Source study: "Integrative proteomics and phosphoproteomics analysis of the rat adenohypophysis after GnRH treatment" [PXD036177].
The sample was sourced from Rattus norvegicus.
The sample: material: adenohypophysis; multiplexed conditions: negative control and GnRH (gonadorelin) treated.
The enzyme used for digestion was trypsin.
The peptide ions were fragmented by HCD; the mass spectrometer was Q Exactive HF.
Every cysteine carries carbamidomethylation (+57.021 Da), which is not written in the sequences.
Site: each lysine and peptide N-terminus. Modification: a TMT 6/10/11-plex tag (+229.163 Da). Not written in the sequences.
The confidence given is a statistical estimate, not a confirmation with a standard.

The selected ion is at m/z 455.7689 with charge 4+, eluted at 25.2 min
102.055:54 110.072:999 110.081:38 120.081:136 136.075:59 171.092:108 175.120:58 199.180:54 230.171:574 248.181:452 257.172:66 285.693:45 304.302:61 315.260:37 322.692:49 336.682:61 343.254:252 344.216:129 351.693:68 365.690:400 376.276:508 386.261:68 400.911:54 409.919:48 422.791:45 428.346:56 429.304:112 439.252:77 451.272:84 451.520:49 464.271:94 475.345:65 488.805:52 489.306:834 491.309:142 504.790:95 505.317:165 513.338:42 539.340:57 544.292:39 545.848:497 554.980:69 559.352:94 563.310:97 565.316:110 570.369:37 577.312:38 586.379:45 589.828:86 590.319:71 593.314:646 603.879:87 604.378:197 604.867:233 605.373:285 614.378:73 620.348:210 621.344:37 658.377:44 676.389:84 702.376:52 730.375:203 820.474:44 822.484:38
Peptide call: FSEHIKDEK
Confidence in the match: confident
Modified residues: only the fixed ones; Elemental formula: C74[13C]12H137N16[15N]3O23; Monoisotopic mass: 1819.0448 Da; Precursor error: +0.9 ppm; Cleavages seen: 7 of 8; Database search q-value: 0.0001; Source protein: R3H domain containing 2 (R3hdm2, A0A0G2K4E8); Protein's organism: Rattus norvegicus
Matched peaks:
102.055 54 imm E
110.072 999 imm H
110.081 38 ?
120.081 136 imm F
136.075 59 ?
171.092 108 ?
175.120 58 ?
199.180 54 ?
230.171 574 whole tag
248.181 452 ?
257.172 66 ?
285.693 45 ?
304.302 61 ?
315.260 37 ?
322.692 49 ?
336.682 61 ?
343.254 252 ?
344.216 129 ?
351.693 68 ?
365.690 400 b(4)++
376.276 508 y(1)
386.261 68 ?
400.911 54 b(6)+++
409.919 48 y(6)+++
422.791 45 ?
428.346 56 ?
429.304 112 ?
439.252 77 b(7)+++
451.272 84 ?
451.520 49 ?
464.271 94 b(2)
475.345 65 ?
488.805 52 ?
489.306 834 y(4)++
491.309 142 ?
504.790 95 ?
505.317 165 y(2)
513.338 42 ?
539.340 57 ?
544.292 39 ?
545.848 497 y(5)++
554.980 69 ?
559.352 94 ?
563.310 97 ?
565.316 110 a(3)
570.369 37 ?
577.312 38 ?
586.379 45 internal IKD
589.828 86 ?
590.319 71 ?
593.314 646 b(3)
603.879 87 ?
604.378 197 ?
604.867 233 ?
605.373 285 y(6)-H2O++
614.378 73 y(6)++
620.348 210 y(3)
621.344 37 ?
658.377 44 b(7)++
676.389 84 ?
702.376 52 a(4)
730.375 203 b(4)
820.474 44 ?
822.484 38 ?